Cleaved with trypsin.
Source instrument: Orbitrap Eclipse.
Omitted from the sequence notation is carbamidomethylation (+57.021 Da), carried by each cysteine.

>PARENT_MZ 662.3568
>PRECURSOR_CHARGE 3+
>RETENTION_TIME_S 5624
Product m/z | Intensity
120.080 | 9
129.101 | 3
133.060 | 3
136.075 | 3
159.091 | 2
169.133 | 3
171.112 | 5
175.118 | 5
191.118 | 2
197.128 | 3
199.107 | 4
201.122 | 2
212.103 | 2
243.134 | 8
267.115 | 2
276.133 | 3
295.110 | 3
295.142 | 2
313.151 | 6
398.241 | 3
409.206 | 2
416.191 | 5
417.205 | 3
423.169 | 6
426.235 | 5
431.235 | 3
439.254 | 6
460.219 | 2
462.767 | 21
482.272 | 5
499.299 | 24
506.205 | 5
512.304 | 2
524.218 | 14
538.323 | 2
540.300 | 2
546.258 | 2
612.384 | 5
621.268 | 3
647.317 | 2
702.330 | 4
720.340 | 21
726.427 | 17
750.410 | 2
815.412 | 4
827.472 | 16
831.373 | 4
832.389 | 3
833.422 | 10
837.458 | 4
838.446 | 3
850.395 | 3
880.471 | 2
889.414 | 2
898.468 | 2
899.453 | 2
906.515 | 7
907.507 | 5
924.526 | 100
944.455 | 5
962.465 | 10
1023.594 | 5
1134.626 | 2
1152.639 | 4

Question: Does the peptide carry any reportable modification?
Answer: Yes, this peptide carries oxidation on M1.

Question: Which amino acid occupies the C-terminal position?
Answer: R, that is, arginine.

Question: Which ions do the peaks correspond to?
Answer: 120.080 = imm(F); 169.133 = internal PV-CO; 171.112 = internal TP-CO; 175.118 = y1; 197.128 = internal PV; 199.107 = internal TP; 212.103 = internal PN; 243.134 = internal IE; 267.115 = a2; 276.133 = internal FQ; 295.110 = b2; 295.142 = internal PTN-H2O; 313.151 = internal PTN; 423.169 = b3; 426.235 = internal QTPV; 439.254 = internal PVIE; 460.219 = b4-CH4SO; 462.767 = y8²⁺; 482.272 = y4-NH3; 499.299 = y4; 506.205 = b4-H2O; 512.304 = y9²⁺; 524.218 = b4; 538.323 = internal PVIEV; 612.384 = y5; 621.268 = b5; 702.330 = b6-H2O; 720.340 = b6; 726.427 = y6; 815.412 = b7-H2O; 827.472 = y7; 833.422 = b7; 837.458 = y15-NH3²⁺; 898.468 = b8-CH4SO; 906.515 = y8-H2O; 907.507 = y8-NH3; 924.526 = y8; 944.455 = b8-H2O; 962.465 = b8; 1023.594 = y9; 1134.626 = y10-H2O; 1152.639 = y10

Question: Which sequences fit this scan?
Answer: M[+15.9949]FQTPVIEVPTNLPNIR (99%)

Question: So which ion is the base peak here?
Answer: m/z 924.526 is due to y8, that is, the last 8 residues (PTNLPNIR), charge 1+.

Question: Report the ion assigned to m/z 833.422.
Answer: Assignment for m/z 833.422: b7, i.e. the first 7 residues (MFQTPVI), charge 1+.

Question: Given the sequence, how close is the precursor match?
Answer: By calculation the m/z is 662.3557, which means an error of +1.7 ppm.

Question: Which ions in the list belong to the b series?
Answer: b2, b3, b4, b5, b6, b7 and b8.